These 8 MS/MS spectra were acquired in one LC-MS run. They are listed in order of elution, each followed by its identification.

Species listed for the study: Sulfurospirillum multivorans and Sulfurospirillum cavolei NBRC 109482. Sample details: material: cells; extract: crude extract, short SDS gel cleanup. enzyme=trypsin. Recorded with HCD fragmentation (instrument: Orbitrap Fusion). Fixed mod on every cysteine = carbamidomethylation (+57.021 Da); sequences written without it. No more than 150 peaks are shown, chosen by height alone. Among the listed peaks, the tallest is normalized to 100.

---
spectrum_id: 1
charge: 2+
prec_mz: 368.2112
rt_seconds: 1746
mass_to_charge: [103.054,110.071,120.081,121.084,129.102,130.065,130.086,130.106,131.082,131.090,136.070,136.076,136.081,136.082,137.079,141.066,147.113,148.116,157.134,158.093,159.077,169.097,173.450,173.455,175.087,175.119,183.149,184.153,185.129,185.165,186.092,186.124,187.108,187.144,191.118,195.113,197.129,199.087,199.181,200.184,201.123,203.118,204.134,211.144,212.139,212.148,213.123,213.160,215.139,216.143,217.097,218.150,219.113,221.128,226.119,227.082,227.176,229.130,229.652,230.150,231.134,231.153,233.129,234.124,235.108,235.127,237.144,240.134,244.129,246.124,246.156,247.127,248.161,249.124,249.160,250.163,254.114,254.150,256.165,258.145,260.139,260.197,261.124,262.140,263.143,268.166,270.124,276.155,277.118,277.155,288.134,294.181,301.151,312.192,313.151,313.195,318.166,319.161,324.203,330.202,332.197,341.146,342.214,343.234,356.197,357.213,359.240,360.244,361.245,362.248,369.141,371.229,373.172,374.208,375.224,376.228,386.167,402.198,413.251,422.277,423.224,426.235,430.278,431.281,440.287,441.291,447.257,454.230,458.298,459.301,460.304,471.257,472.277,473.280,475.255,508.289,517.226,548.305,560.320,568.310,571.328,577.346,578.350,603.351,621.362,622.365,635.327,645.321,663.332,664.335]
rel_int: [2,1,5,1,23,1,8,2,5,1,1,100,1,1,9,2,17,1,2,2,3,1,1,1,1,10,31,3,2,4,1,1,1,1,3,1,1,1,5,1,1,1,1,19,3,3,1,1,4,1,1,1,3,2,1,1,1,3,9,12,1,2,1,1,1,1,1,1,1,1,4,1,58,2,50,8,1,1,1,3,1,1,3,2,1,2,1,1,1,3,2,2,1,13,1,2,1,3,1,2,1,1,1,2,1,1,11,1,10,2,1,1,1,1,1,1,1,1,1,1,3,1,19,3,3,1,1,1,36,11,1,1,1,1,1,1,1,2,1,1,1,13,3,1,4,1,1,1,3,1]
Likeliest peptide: GTFALAR (90%)
Elemental formula: C33H54N10O9
From protein: 5-histidylcysteine sulfoxide synthase (SMUL_2446, A0AA86AQ72)
Protein's organism: Sulfurospirillum multivorans
Fragment annotation: 120.081 F immonium | 121.084 F immonium+i | 131.082 a2 | 141.066 b2-H2O | 158.093 y1-NH3 | 159.077 b2 | 175.119 y1 | 229.130 y2-NH3 | 246.156 y2 | 288.134 b3-H2O | 342.214 y3-NH3 | 359.240 y3 | 360.244 y3+i | 413.251 y4-NH3 | 430.278 y4 | 431.281 y4+i | 560.320 y5-NH3 | 577.346 y5 | 578.350 y5+i

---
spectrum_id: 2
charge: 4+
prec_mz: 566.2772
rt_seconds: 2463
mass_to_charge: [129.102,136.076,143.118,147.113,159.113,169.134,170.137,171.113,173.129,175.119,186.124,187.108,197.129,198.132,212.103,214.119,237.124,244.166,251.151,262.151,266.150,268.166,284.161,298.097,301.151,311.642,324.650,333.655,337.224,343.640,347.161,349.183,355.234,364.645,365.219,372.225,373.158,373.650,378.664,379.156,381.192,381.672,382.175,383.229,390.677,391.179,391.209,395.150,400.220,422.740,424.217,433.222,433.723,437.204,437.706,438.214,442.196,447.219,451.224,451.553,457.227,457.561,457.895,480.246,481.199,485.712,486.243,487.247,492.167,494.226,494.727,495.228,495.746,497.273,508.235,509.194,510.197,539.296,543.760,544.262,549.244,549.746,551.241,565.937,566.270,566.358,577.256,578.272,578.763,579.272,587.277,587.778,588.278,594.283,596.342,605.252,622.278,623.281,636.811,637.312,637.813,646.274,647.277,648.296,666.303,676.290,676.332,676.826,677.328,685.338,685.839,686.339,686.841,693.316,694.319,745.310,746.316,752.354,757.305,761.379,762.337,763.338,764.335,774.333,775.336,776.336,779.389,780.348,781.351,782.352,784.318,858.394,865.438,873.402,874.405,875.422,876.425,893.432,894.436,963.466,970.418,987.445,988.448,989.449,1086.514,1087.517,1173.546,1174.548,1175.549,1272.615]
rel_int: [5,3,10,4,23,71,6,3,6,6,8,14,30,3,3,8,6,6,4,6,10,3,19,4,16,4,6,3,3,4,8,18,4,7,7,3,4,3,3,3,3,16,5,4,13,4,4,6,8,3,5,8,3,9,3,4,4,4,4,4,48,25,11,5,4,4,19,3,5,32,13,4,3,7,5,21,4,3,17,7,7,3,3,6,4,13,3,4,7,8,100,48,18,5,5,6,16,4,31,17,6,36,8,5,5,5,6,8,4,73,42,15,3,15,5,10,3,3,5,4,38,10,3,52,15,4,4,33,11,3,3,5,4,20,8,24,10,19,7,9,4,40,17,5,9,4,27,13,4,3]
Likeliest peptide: NPCHIASLPVSVNVQCHSSR (99%)
Elemental formula: C93H152N32O30S2
From protein: Fumarate hydratase class I / tartrate dehydratase, alpha subunit (SMUL_1680, A0AA86ANP5)
Protein's organism: Sulfurospirillum multivorans
Fragment annotation: 159.113 int VS-CO | 169.134 int PV-CO | 170.137 int PV-CO+i | 175.119 y1 | 186.124 int VN-CO | 187.108 int VS | 197.129 int PV | 198.132 int PV+i | 212.103 b2 | 214.119 int VN | 251.151 int HI | 262.151 y2 | 266.150 int PVS-H2O | 284.161 int PVS | 298.097 int CH | 301.151 int SVN | 311.642 b5²⁺ | 347.161 b6²⁺ | 349.183 y3 | 378.664 y6-H2O²⁺ | 379.156 y6-NH3²⁺ | 381.672 b7-H2O²⁺ | 382.175 b7-H2O²⁺+i | 383.229 int PVSV | 390.677 b7²⁺ | 391.179 b7²⁺+i | 395.150 int PCH | 400.220 int VSVN | 437.204 y7²⁺ | 437.706 y7²⁺+i | 438.214 b8-H2O²⁺ | 447.219 b8²⁺ | 457.227 y12³⁺ | 457.561 y12³⁺+i | 457.895 y12³⁺+2i | 481.199 a4 | 485.712 y8-NH3²⁺ | 486.243 y4 | 487.247 y4+i | 492.167 b4-NH3 | 494.226 y8²⁺ | 494.727 y8²⁺+i | 495.228 y8²⁺+2i | 495.746 b9²⁺ | 497.273 int PVSVN | 508.235 int PCHI | 509.194 b4 | 510.197 b4+i | 543.760 y9²⁺ | 544.262 y9²⁺+i | 578.272 y10-H2O²⁺ | 578.763 y10-NH3²⁺ | 579.272 int PCHIA | 587.277 y10²⁺ | 587.778 y10²⁺+i | 588.278 y10²⁺+2i | 594.283 a5 | 596.342 int PVSVNV | 605.252 b5-NH3 | 622.278 b5 | 623.281 b5+i | 636.811 y11²⁺ | 637.312 y11²⁺+i | 637.813 y11²⁺+2i | 646.274 y5 | 647.277 y5+i | 666.303 int PCHIAS | 676.290 b6-NH3 | 676.332 y12-H2O²⁺ | 676.826 y12-NH3²⁺ | 677.328 y12-NH3²⁺+i | 685.338 y12²⁺ | 685.839 y12²⁺+i | 686.339 y12²⁺+2i | 686.841 y12²⁺+3i | 693.316 b6 | 694.319 b6+i | 752.354 a7 | 757.305 y6-NH3 | 762.337 b7-H2O | 763.338 b7-H2O+i | 764.335 b7-H2O+2i | 774.333 y6 | 775.336 y6+i | 776.336 y6+2i | 780.348 b7 | 781.351 b7+i | 782.352 b7+2i | 865.438 a8 | 873.402 y7 | 874.405 y7+i | 875.422 b8-H2O | 876.425 b8-H2O+i | 893.432 b8 | 894.436 b8+i | 970.418 y8-NH3 | 987.445 y8 | 988.448 y8+i | 989.449 y8+2i | 1086.514 y9 | 1087.517 y9+i | 1173.546 y10 | 1174.548 y10+i | 1175.549 y10+2i | 1272.615 y11

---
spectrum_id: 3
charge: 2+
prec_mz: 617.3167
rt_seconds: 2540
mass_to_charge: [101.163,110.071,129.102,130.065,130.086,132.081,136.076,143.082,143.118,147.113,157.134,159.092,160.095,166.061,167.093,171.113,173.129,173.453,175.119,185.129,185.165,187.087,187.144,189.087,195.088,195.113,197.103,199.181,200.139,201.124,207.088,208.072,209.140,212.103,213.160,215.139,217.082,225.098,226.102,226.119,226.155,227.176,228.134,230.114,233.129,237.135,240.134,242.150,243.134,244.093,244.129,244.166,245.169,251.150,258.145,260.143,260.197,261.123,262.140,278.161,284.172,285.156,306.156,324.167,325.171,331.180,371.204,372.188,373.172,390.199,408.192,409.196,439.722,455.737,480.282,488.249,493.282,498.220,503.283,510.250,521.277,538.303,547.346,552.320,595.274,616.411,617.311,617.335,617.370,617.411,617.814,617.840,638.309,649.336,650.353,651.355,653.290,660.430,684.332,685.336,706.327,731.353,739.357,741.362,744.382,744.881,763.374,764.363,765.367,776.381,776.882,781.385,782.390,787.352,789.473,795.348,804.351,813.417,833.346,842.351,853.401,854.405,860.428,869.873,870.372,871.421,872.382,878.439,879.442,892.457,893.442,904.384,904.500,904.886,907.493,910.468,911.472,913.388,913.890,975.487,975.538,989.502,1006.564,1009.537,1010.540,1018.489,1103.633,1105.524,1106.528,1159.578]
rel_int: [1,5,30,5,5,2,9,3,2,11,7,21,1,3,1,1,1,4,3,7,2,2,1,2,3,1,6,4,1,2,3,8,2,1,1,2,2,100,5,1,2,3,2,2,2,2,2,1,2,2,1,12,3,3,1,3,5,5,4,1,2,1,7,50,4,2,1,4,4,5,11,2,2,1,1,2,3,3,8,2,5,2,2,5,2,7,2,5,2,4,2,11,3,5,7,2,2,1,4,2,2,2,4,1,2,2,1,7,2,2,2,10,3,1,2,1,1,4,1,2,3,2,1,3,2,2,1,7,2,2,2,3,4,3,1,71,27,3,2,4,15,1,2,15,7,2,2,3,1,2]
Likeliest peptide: SHVPYFLQDK (99%)
Elemental formula: C58H84N14O16
From protein: Periplasmic peptidase (SMUL_0321, A0AA86DX51)
Protein's organism: Sulfurospirillum multivorans
Fragment annotation: 110.071 H immonium | 129.102 y1-H2O | 130.086 y1-NH3 | 136.076 Y immonium | 147.113 y1 | 197.103 a2 | 207.088 b2-H2O | 209.140 int HV-CO | 225.098 b2 | 226.102 b2+i | 233.129 int PY-CO | 237.135 int HV | 242.150 int LQ | 244.093 int QD | 244.129 y2-H2O | 261.123 int PY | 262.140 y2 | 306.156 b3-H2O | 324.167 b3 | 325.171 b3+i | 372.188 y3-H2O | 373.172 y3-NH3 | 390.199 y3 | 408.192 int PYF | 409.196 int PYF+i | 455.737 y7²⁺ | 503.283 y4 | 521.277 int PYFL | 649.336 int PYFLQ | 650.353 y5 | 651.355 y5+i | 731.353 b6 | 764.363 int PYFLQD | 765.367 int PYFLQD+i | 813.417 y6 | 892.457 y7-H2O | 893.442 y7-NH3 | 910.468 y7 | 911.472 y7+i | 1009.537 y8 | 1010.540 y8+i

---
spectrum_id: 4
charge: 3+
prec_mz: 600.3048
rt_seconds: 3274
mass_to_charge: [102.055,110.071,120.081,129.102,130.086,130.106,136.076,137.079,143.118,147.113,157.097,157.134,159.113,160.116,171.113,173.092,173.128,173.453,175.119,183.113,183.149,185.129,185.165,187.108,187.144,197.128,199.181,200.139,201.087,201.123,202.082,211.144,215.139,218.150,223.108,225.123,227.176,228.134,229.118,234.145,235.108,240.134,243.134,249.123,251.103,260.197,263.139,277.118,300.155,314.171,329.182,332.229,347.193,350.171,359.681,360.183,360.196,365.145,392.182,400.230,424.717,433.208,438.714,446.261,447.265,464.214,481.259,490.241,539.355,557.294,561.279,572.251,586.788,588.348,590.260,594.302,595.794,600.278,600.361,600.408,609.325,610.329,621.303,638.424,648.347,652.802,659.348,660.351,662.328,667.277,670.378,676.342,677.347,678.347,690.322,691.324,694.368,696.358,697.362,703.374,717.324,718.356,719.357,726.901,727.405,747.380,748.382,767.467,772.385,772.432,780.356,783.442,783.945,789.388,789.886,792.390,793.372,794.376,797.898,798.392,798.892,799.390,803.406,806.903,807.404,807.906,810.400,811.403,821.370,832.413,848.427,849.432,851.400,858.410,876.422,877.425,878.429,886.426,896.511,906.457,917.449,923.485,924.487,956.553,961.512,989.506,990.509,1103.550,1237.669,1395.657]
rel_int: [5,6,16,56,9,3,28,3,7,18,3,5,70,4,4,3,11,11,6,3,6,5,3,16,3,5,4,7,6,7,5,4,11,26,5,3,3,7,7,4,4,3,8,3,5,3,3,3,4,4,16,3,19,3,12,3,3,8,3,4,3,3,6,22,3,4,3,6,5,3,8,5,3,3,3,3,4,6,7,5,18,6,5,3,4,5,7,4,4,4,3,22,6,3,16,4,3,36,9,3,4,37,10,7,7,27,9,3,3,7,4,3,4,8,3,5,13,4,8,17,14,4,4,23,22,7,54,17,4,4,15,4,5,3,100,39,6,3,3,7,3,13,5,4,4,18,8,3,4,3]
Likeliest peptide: SVGRFEAELNSYVEAK (99%)
Elemental formula: C79H123N21O27
Fragment annotation: 102.055 E immonium | 120.081 F immonium | 129.102 y1-H2O | 130.086 y1-NH3 | 130.106 y1-H2O+i | 136.076 Y immonium | 137.079 Y immonium+i | 147.113 y1 | 157.097 int VG | 159.113 a2 | 160.116 a2+i | 173.092 int EA-CO | 187.108 b2 | 200.139 y2-H2O | 201.087 int EA | 201.123 y2-NH3 | 202.082 int NS | 218.150 y2 | 223.108 int SY-CO | 228.134 int LN | 229.118 int VE | 249.123 int FE-CO | 251.103 int SY | 263.139 int YV | 277.118 int FE | 300.155 int VEA | 329.182 y3-H2O | 347.193 y3 | 350.171 int SYV | 365.145 int NSY | 392.182 int YVE | 400.230 b4 | 438.714 b8²⁺ | 446.261 y4 | 447.265 y4+i | 464.214 int NSYV | 490.241 int GRFE | 586.788 b11-H2O²⁺ | 594.302 prec-H2O³⁺ | 595.794 b11²⁺ | 609.325 y5 | 610.329 y5+i | 648.347 a6 | 676.342 b6 | 677.347 b6+i | 678.347 b6+2i | 696.358 y6 | 697.362 y6+i | 747.380 b7 | 748.382 b7+i | 792.390 y7-H2O | 793.372 y7-NH3 | 794.376 y7-NH3+i | 797.898 y14-H2O²⁺ | 798.392 y14-NH3²⁺ | 798.892 y14-NH3²⁺+i | 799.390 y14-NH3²⁺+2i | 806.903 y14²⁺ | 807.404 y14²⁺+i | 807.906 y14²⁺+2i | 810.400 y7 | 811.403 y7+i | 848.427 a8 | 849.432 a8+i | 858.410 b8-H2O | 876.422 b8 | 877.425 b8+i | 878.429 b8+2i | 906.457 y8-NH3 | 923.485 y8 | 924.487 y8+i | 961.512 a9 | 989.506 b9 | 990.509 b9+i | 1103.550 b10
Looks chimeric with: ELALIENIQR, 2+, precursor 599.84. Ions: 175.119 y1 | 243.134 b2 | 314.171 b3 | 659.348 y5 | 772.432 y6 | 896.511 b8 | 956.553 y8

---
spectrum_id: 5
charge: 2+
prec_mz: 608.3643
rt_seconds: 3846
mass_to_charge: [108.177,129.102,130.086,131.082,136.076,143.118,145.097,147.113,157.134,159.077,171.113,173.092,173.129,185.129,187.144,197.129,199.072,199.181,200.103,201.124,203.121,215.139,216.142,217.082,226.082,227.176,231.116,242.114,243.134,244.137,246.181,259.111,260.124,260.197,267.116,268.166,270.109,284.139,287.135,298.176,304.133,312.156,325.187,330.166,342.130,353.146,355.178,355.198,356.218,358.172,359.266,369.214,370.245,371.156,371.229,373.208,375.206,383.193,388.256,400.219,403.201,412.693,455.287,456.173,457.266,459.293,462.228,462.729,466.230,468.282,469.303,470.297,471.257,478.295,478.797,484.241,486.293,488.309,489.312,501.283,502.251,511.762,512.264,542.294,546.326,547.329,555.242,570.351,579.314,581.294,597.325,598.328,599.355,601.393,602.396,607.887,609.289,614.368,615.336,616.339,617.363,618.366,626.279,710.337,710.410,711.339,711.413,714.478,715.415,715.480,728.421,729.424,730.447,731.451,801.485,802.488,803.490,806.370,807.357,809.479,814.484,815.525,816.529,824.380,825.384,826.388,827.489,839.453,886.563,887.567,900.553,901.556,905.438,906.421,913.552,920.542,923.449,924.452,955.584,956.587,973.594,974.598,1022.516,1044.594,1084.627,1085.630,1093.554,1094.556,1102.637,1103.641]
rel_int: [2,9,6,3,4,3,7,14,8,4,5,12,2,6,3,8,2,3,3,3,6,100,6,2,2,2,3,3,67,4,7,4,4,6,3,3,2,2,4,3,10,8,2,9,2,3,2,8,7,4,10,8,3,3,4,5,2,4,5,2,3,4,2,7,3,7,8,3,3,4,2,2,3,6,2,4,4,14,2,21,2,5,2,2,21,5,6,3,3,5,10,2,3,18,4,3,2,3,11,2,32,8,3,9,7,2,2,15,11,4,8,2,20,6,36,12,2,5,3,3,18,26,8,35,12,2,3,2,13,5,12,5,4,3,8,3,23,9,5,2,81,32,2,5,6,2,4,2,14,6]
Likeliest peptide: LESATLLELVK (99%)
Elemental formula: C55H98N12O18
Fragment annotation: 129.102 y1-H2O | 130.086 y1-NH3 | 131.082 int SA-CO | 145.097 int AT-CO | 147.113 y1 | 159.077 int SA | 173.092 int AT | 199.072 int ES-H2O | 199.181 int LL-CO | 215.139 a2 | 216.142 a2+i | 217.082 int ES | 227.176 int LL | 242.114 int SAT-H2O | 243.134 b2 | 244.137 b2+i | 246.181 y2 | 260.124 int SAT | 312.156 b3-H2O | 330.166 b3 | 356.218 int LLE | 359.266 y3 | 373.208 int SATL | 383.193 b4-H2O | 455.287 int LELV | 457.266 int TLLE | 469.303 int LLEL | 470.297 y4-H2O | 478.295 y9-H2O²⁺ | 478.797 y9-H2O²⁺+i | 484.241 b5-H2O | 488.309 y4 | 489.312 y4+i | 502.251 b5 | 597.325 b6-H2O | 598.328 b6-H2O+i | 599.355 prec-H2O²⁺ | 601.393 y5 | 602.396 y5+i | 615.336 b6 | 616.339 b6+i | 710.410 b7-H2O | 711.413 b7-H2O+i | 714.478 y6 | 715.480 y6+i | 728.421 b7 | 729.424 b7+i | 815.525 y7 | 816.529 y7+i | 839.453 b8-H2O | 886.563 y8 | 887.567 y8+i | 955.584 y9-H2O | 956.587 y9-H2O+i | 973.594 y9 | 974.598 y9+i | 1084.627 y10-H2O | 1085.630 y10-H2O+i | 1102.637 y10 | 1103.641 y10+i
Looks chimeric with: TPVAPDENVVALASAQLK, 3+, precursor 608.34. Ions: 260.197 y2 | 298.176 b3 | 369.214 b4 | 388.256 y3 | 459.293 y4 | 546.326 y5 | 581.294 b6 | 617.363 y6 | 710.337 b7 | 730.447 y7 | 801.485 y8 | 824.380 b8 | 900.553 y9 | 923.449 b9 | 1022.516 b10 | 1093.554 b11

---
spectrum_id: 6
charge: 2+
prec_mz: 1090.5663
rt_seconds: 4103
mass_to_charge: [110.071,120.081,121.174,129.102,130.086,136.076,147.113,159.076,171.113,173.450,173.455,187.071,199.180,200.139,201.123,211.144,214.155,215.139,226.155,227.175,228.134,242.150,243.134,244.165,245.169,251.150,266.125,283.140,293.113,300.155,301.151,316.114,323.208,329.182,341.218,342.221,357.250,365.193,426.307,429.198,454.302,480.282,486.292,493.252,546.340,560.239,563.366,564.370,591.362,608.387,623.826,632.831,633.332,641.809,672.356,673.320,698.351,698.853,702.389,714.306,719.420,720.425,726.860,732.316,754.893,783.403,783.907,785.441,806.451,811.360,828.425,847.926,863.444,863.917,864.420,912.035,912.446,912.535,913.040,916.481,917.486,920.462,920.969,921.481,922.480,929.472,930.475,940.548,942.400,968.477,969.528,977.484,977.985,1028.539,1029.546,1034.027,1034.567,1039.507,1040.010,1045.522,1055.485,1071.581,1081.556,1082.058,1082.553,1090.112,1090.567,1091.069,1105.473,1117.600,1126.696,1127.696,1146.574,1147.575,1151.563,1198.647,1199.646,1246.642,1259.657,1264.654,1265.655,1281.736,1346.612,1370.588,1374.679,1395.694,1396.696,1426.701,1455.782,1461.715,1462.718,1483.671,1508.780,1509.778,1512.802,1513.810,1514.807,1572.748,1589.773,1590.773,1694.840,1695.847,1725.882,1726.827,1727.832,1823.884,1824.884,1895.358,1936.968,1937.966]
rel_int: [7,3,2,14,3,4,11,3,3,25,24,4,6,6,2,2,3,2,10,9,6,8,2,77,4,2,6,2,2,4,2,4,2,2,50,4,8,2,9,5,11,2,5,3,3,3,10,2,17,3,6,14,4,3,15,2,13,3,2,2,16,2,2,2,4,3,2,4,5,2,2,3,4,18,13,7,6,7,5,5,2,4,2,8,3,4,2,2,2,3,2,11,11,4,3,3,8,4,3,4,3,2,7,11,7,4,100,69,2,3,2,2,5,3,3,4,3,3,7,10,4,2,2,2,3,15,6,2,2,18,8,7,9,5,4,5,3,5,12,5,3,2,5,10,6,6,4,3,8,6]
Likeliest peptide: IINIHQSDLTEMIGEEIPK (99%)
Elemental formula: C95H158N24O32S
From protein: Phenylalanine--tRNA ligase beta subunit (pheT, A0AA86DXI8)
Protein's organism: Sulfurospirillum multivorans
Fragment annotation: 110.071 H immonium | 129.102 y1-H2O | 130.086 y1-NH3 | 147.113 y1 | 159.076 int GE-CO | 171.113 int IG | 187.071 int GE | 199.180 a2 | 200.139 int IN-CO | 211.144 int IP | 215.139 int LT | 226.155 y2-H2O | 227.175 b2 | 228.134 int IN | 243.134 int EI | 244.165 y2 | 245.169 y2+i | 251.150 int IH | 266.125 int HQ | 300.155 int IGE | 316.114 int GEE | 323.208 b3-H2O | 341.218 b3 | 342.221 b3+i | 357.250 y3 | 365.193 int NIH | 426.307 a4 | 429.198 int IGEE | 454.302 b4 | 486.292 y4 | 493.252 int NIHQ | 563.366 a5 | 564.370 a5+i | 591.362 b5 | 623.826 b11-H2O²⁺ | 632.831 b11²⁺ | 633.332 b11²⁺+i | 672.356 y6 | 698.351 b12²⁺ | 698.853 b12²⁺+i | 702.389 b6-NH3 | 719.420 b6 | 720.425 b6+i | 754.893 b13²⁺ | 783.403 b14²⁺ | 783.907 b14²⁺+i | 785.441 y7 | 806.451 b7 | 847.926 b15²⁺ | 863.917 y15²⁺ | 864.420 y15²⁺+i | 912.446 b16²⁺ | 916.481 y8 | 917.486 y8+i | 920.462 y16²⁺ | 920.969 y16²⁺+i | 921.481 b8 | 922.480 b8+i | 968.477 y17-H2O²⁺ | 977.484 y17²⁺ | 977.985 y17²⁺+i | 1034.027 y18²⁺ | 1034.567 b9 | 1045.522 y9 | 1081.556 prec-H2O²⁺ | 1082.058 prec-NH3²⁺ | 1082.553 prec-NH3²⁺+i | 1090.567 prec²⁺ | 1091.069 prec²⁺+i | 1117.600 b10-H2O | 1146.574 y10 | 1147.575 y10+i | 1246.642 b11-H2O | 1259.657 y11 | 1264.654 b11 | 1265.655 b11+i | 1374.679 y12 | 1395.694 b12 | 1396.696 b12+i | 1461.715 y13 | 1462.718 y13+i | 1508.780 b13 | 1509.778 b13+i | 1572.748 y14-NH3 | 1589.773 y14 | 1590.773 y14+i | 1694.840 b15 | 1695.847 b15+i | 1726.827 y15 | 1727.832 y15+i | 1823.884 b16 | 1824.884 b16+i | 1936.968 b17 | 1937.966 b17+i

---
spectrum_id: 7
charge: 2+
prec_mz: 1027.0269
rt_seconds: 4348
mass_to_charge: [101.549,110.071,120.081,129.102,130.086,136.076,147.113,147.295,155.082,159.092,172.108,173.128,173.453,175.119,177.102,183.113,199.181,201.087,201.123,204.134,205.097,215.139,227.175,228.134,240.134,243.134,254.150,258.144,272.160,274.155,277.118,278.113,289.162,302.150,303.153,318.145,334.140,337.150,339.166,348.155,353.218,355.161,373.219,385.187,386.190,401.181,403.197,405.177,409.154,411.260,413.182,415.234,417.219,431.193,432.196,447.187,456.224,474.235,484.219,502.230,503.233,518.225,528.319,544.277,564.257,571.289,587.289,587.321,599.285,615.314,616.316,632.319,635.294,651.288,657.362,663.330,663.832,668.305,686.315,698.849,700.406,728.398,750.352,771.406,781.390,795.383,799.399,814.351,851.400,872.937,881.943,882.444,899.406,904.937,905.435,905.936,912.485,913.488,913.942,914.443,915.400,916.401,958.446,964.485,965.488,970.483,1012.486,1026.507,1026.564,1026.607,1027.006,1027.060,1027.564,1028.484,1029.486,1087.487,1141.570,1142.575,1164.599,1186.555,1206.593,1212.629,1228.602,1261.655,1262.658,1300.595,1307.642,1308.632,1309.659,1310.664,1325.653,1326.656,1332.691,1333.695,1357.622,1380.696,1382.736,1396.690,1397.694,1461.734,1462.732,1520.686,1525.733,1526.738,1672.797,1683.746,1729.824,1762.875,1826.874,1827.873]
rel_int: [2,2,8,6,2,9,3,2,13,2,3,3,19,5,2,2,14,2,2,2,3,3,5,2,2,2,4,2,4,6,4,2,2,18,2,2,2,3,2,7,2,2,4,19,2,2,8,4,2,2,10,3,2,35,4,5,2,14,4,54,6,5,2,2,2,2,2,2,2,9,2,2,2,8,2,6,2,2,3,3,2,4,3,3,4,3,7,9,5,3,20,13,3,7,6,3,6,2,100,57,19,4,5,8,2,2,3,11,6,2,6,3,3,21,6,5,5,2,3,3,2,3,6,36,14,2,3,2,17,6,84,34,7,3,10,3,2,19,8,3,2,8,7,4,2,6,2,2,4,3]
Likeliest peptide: LIPGFEAPSILTYSM[Oxidation]QNR (99%)
Elemental formula: C92H145N23O28S
Fragment annotation: 120.081 F immonium | 136.076 Y immonium | 155.082 int PG | 173.128 int SI-CO | 175.119 y1 | 177.102 int GF-CO | 183.113 int SI-H2O | 199.181 a2 | 201.087 int EA | 201.123 int SI | 205.097 int GF | 215.139 int LT | 227.175 b2 | 277.118 int FE | 289.162 y2 | 302.150 int PGF | 303.153 int PGF+i | 334.140 int GFE | 348.155 int FEA | 405.177 int GFEA | 411.260 int PSIL | 415.234 int IPGF | 417.219 y3 | 431.193 int PGFE | 432.196 int PGFE+i | 502.230 int PGFEA | 503.233 int PGFEA+i | 528.319 b5 | 564.257 y4 | 571.289 y9²⁺ | 587.289 y5-CH4SO | 599.285 int PGFEAP | 651.288 y5 | 657.362 b6 | 663.330 y11²⁺ | 663.832 y11²⁺+i | 698.849 y12²⁺ | 700.406 a7 | 728.398 b7 | 750.352 y6-CH4SO | 814.351 y6 | 851.400 y7-CH4SO | 881.943 y16-CH4SO²⁺ | 882.444 y16-CH4SO²⁺+i | 904.937 y16-H2O²⁺ | 905.435 y16-H2O²⁺+i | 905.936 y16-H2O²⁺+2i | 912.485 b9 | 913.488 b9+i | 913.942 y16²⁺ | 914.443 y16²⁺+i | 915.400 y7 | 916.401 y7+i | 964.485 y8-CH4SO | 965.488 y8-CH4SO+i | 970.483 y17²⁺ | 1141.570 y9 | 1142.575 y9+i | 1164.599 y10-CH4SO | 1228.602 y10 | 1261.655 y11-CH4SO | 1262.658 y11-CH4SO+i | 1307.642 y11-H2O | 1325.653 y11 | 1326.656 y11+i | 1332.691 y12-CH4SO | 1333.695 y12-CH4SO+i | 1396.690 y12 | 1397.694 y12+i | 1461.734 y13-CH4SO | 1462.732 y13-CH4SO+i | 1525.733 y13 | 1526.738 y13+i | 1672.797 y14 | 1729.824 y15 | 1762.875 y16-CH4SO | 1826.874 y16 | 1827.873 y16+i
Looks chimeric with: IGTVYYGNVEYYMQPTR, 2+, precursor 1027.49. Ions: 272.160 b3 | 373.219 y3 | 632.319 y5 | 795.383 y6 | 958.446 y7 | 1087.487 y8 | 1186.555 y9 | 1300.595 y10 | 1357.622 y11 | 1520.686 y12 | 1683.746 y13

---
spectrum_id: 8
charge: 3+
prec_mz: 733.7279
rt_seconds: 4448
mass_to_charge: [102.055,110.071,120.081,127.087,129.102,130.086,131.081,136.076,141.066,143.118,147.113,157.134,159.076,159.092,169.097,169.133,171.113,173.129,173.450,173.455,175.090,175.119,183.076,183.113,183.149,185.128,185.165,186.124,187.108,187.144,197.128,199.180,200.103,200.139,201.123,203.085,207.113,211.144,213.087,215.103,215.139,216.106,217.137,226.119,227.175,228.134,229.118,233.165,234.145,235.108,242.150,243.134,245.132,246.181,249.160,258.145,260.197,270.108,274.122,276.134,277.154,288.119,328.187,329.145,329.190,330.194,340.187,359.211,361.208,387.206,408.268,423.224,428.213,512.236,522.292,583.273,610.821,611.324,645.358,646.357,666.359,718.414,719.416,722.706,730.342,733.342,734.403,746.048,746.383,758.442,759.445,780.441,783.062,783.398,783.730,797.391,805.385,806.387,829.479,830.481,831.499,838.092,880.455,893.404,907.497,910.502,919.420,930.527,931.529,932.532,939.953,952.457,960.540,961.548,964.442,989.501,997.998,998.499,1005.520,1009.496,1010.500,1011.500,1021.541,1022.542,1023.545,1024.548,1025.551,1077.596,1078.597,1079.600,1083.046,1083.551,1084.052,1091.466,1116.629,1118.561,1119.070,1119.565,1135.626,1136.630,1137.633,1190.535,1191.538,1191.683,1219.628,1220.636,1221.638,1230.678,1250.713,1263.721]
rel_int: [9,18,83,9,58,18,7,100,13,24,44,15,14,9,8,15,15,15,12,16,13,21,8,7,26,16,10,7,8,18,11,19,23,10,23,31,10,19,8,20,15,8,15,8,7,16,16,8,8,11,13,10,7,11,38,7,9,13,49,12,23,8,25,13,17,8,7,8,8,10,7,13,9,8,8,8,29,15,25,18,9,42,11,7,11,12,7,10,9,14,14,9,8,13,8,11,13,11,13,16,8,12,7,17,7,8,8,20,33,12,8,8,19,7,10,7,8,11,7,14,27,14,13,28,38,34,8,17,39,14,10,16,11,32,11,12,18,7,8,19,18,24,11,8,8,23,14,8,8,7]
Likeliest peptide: AQEVSQINVNGVEIPVVFEK (90%)
Elemental formula: C98H159N25O32
From protein: Zinc protease-like protein (SMUL_1087, A0AA86DXR4)
Protein's organism: Sulfurospirillum multivorans
Fragment annotation: 102.055 E immonium | 120.081 F immonium | 129.102 y1-H2O | 130.086 y1-NH3 | 147.113 y1 | 183.076 b2-NH3 | 200.103 b2 | 258.145 y2-H2O | 329.145 b3 | 423.224 y3 | 428.213 b4 | 522.292 y4 | 718.414 y6 | 719.416 y6+i | 831.499 y7 | 960.540 y8 | 961.548 y8+i | 1083.551 b10 | 1116.629 y10 | 1230.678 y11